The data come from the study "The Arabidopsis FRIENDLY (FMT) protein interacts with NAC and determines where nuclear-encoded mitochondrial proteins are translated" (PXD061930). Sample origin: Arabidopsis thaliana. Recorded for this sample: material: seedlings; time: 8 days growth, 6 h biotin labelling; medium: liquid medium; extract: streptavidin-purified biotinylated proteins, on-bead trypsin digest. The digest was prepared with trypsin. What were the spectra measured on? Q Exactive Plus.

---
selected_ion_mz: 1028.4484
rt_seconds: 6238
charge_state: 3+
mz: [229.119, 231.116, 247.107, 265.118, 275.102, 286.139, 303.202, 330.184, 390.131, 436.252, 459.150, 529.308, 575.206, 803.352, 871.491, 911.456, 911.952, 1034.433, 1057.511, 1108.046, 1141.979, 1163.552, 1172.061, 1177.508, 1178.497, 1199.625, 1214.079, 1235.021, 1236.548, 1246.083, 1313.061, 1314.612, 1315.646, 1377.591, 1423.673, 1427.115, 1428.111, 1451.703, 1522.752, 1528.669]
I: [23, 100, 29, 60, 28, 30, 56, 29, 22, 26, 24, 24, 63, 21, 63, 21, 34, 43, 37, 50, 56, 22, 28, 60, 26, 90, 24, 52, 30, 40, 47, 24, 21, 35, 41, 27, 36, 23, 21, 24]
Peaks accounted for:
529.31	y5
871.49	y7 +WR
436.25	y7²⁺
1034.43	y18²⁺
1141.98	y20²⁺ +SQ
1177.51	y21²⁺ +A
1235.02	y22²⁺ +D
1313.06	y24²⁺ +GV
1377.59	y25²⁺ +E
1427.12	y26²⁺ +V
231.12	b2 +MV
330.18	b3 +V
286.14	internal VEG
Candidate sequences:
1. MVVEGVDASQGQYDDDDDASDWRPAVSR (prob. 0.90)
PTMs: none | Monoisotopic mass: 3082.3210 Da | Precursor error: +0.8 ppm | Explained intensity: 39% | Precursor neutral mass: 3082.323 Da | Order not fixed by the main ion series: M1-V2, G5-V6, S9-Q10, G11-D21, W22-R23, P24-R28